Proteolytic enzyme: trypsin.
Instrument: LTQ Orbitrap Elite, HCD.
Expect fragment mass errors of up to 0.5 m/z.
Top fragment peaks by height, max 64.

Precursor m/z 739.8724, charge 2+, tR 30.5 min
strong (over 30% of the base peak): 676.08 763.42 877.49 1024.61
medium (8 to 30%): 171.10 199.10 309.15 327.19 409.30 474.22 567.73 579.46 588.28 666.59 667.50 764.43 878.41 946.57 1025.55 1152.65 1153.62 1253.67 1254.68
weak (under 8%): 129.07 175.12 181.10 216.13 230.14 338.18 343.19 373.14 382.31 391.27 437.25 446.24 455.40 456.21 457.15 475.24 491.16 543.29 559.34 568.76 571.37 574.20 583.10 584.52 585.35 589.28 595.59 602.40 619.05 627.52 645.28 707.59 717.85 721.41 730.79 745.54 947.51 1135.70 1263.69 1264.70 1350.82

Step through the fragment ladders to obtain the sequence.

The precursor sits at m/z 739.8724 with charge 2+, so the neutral mass is 1477.730 Da.

y ions: C-terminus first, starting mass water plus a proton (19.018):
y1 175.12: +156.10 = R
y2 338.18: +163.06 = Y
y3 409.30: +71.12 = A
y5 579.46: +170.16 = possibly A + V, or G + L/I (order not shown)
y6 666.59: +87.13 = S
y7 763.42: +96.83 = P
y8 877.49: +114.07 = N
y9 1024.61: +147.12 = F
y10 1152.65: +128.04 = K/Q
y11 1253.67: +101.02 = T
y12 1350.82: +97.15 = P
Remainder from the last y ion to MH+: 127.92 = possibly K/Q, or A + G (order not shown)

b series, N-terminal residue first, counted from a proton (1.007):
b(n) 129.07: +128.06 = possibly K/Q, or A + G (order not shown)
b(n) 327.19: +198.12 = possibly P + T, or V + V (order not shown)
b(n) 455.40: +128.21 = K/Q
b(n) 602.40: +147.00 = F

Putting the steps together: (128.06 Da)PT(K/Q)FNPS(170.16 Da)AYR. This is not a full sequence.

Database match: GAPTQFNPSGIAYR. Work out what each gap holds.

128.06: GA, 128.059 by calculation
170.16: GI, 170.106 by calculation
Total: 1477.731 Da calculated, 1477.730 Da from the precursor.

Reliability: 0.99
Explained peaks: 763.42 -> y7 | 676.08 -> y12(2+) | 1024.61 -> y9 | 877.49 -> y8 | 764.43 -> y7 iso1 | 327.19 -> b4 | 1025.55 -> y9 iso1 | 878.41 -> y8 iso1 | 1152.65 -> y10 | 309.15 -> b4-H2O | 1253.67 -> y11 | 666.59 -> y6 | 409.30 -> y3 | 1153.62 -> y10 iso1 | 579.46 -> y5 | 667.50 -> y6 iso1 | 1254.68 -> y11 iso1 | 1135.70 -> y10-NH3 | 627.52 -> y11(2+) | 175.12 -> y1 | 602.40 -> b6 | 391.27 -> y3-H2O | 382.31 -> y7(2+) | 455.40 -> b5 | 129.07 -> b2 | 585.35 -> b6-NH3 | 1350.82 -> y12 | 745.54 -> y7-H2O | 338.18 -> y2 | 437.25 -> b5-H2O